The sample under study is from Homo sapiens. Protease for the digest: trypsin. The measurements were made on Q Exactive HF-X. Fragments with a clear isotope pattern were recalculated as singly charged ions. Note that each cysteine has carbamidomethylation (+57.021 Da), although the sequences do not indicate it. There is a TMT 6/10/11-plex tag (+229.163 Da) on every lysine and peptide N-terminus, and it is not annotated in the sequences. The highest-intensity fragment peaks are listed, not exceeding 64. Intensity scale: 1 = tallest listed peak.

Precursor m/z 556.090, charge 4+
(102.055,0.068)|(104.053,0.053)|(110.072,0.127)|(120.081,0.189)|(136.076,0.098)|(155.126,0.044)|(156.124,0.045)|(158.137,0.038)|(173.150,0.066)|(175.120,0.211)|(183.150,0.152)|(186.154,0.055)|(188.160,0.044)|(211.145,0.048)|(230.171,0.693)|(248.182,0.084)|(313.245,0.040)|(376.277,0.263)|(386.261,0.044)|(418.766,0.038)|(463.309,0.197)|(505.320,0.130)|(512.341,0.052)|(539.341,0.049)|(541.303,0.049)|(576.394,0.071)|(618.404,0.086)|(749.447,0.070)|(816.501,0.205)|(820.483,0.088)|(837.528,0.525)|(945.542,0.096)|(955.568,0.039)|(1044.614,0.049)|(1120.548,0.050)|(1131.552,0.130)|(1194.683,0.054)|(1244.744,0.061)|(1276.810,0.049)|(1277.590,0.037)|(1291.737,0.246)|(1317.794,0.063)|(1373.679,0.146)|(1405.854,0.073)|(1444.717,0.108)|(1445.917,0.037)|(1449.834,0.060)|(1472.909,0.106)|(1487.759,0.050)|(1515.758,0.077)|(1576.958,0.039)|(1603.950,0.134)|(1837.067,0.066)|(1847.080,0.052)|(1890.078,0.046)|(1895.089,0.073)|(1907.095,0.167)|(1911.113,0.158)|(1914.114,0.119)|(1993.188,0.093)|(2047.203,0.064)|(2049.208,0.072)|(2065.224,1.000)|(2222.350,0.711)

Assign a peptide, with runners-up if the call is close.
{"NKDEVKAMIEK": 0.99}

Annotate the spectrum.
102.055 = immonium E, 104.053 = immonium M, 230.171 = cleaved tag, 376.277 = y1, 505.320 = y2, 618.404 = y3, 749.447 = y4, 816.501 = b3, 820.483 = y5, 945.542 = b4, 1044.614 = b5, 1276.810 = y7, 1405.854 = y8, 1472.909 = b7, 1603.950 = b8

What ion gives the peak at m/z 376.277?
At m/z 376.277: y1, corresponding to the last residue (K), charge 1+.

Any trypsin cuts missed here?
No cut occurred after K2 and K6, so the count is 2.

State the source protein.
Poly [ADP-ribose] polymerase 1 (PARP1, P09874), residues 404 to 414.